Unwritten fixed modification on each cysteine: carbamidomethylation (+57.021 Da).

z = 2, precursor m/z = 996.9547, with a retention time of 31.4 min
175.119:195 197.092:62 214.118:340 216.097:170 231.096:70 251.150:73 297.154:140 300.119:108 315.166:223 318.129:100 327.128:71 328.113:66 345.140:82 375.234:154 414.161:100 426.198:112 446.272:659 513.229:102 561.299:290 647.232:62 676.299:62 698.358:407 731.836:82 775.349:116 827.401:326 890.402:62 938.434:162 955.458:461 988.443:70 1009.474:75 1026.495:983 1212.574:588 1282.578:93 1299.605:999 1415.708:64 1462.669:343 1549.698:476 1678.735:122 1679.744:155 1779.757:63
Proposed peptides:
1. VNTESYSWAQEHDASLR (high)
Modifications: none
Chemical formula: C85H125N25O31
Calculated monoisotopic mass: 1991.8973 Da
Mass error: -1.2 ppm
Precursor neutral mass: 1991.895 Da
Order not fixed by the main ion series: V1-N2, S15-L16
Annotated peaks:
y11 1299.605
y9 1026.495
y4 446.272
y10 1212.574
y13 1549.698
y8 955.458
y6 698.358
y12 1462.669
b2 214.118
y7 827.401
y5 561.299
b3 315.166
y1 175.119
int NT 216.097
y8-NH3 938.434
y14 M+1 1679.744
y3 375.234
b3-H2O 297.154
y14 1678.735
y13^2+ 775.349
b4-H2O 426.198
int TES-H2O 300.119
b5-H2O 513.229
int TES 318.129
y11-NH3 1282.578
y12^2+ 731.836
int NTE 345.140
y9-NH3 1009.474
int NTE-H2O 327.128
int TE 231.096
parent-NH3^2+ 988.443
y15^2+ 890.402
b6-H2O 676.299
b2-NH3 197.092

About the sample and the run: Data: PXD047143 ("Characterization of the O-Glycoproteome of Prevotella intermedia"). The sample was prepared from Prevotella intermedia ATCC 25611 = DSM 20706. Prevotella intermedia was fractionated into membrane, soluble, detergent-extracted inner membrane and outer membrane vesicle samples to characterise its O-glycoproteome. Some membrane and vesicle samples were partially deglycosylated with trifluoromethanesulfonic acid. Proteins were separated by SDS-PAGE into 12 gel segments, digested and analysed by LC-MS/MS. Sample details: strain: ATCC 25611. The digest was prepared with trypsin. Instrument | Orbitrap Fusion Lumos.